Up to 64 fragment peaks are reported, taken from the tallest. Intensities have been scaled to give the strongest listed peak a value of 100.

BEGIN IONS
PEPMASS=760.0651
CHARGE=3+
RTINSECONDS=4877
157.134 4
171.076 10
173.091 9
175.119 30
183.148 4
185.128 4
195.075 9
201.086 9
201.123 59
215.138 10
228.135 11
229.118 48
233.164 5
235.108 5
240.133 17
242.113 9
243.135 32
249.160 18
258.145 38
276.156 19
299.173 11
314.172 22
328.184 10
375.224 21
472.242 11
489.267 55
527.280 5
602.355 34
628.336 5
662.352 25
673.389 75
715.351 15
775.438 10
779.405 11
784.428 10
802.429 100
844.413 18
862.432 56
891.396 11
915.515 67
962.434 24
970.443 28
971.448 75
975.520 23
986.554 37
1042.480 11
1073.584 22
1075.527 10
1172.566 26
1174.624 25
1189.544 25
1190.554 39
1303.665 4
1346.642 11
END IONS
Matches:
- AEKEGLSFIETSALEALNVEK, probability 99%
Mods: none | Molecular formula: C100H164N24O36 | Monoisotopic mass: 2277.1740 Da | Precursor mass error: -0.2 ppm | Intensity explained: 68% | Termini: one end was not made by the enzyme | Order not fixed by the main ion series: A1-E2, K3-L6, E20-K21
Labelled peaks: AL-CO internal = 157.134 | a(2) = 173.091 | AL internal = 185.128 | b(2) = 201.086 | LS internal = 201.123 | IE-CO internal = 215.138 | LN internal = 228.135 | VE internal = 229.118 | SF internal = 235.108 | IE internal = 243.135 | y(2)-H2O = 258.145 | y(2) = 276.156 | ALN internal = 299.173 | ALE internal = 314.172 | y(3) = 375.224 | y(4)-NH3 = 472.242 | y(4) = 489.267 | y(5) = 602.355 | b(6) = 628.336 | y(6) = 673.389 | b(7) = 715.351 | y(7)-H2O = 784.428 | y(7) = 802.429 | b(8)-H2O = 844.413 | b(8) = 862.432 | y(8) = 915.515 | b(9) = 975.520 | y(9) = 986.554 | y(10) = 1073.584 | y(11) = 1174.624 | y(12) = 1303.665 | b(13)-NH3 = 1346.642

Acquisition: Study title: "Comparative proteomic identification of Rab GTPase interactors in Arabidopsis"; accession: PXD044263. Organism of origin: Arabidopsis thaliana. Proteolytic enzyme: trypsin. Instrument used: Q Exactive.